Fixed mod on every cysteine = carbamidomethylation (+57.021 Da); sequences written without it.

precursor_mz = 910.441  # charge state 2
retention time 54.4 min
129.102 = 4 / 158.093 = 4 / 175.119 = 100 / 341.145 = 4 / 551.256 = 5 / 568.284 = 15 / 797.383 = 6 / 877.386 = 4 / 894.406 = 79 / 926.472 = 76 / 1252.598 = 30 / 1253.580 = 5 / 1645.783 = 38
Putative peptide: PENARPNDGFALFTDR
Probability correct: 90%
Share of listed intensity explained: 85%
Cleavages seen: 4 of 15
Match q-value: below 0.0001
Residues the ladder does not order: P1-N3, A4-R5, P6-D8, G9-D15
Annotated peaks:
- y1-NH3, 158.093
- y1, 175.119
- b3, 341.145
- b5-NH3, 551.256
- b5, 568.284
- b8-NH3, 877.386
- b8, 894.406
- y8, 926.472
- y11, 1252.598

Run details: Source species: Microbacterium sp. Sample conditions: strain: HG3. The enzyme used for digestion was trypsin. Measurements were performed with Q Exactive HF as the instrument.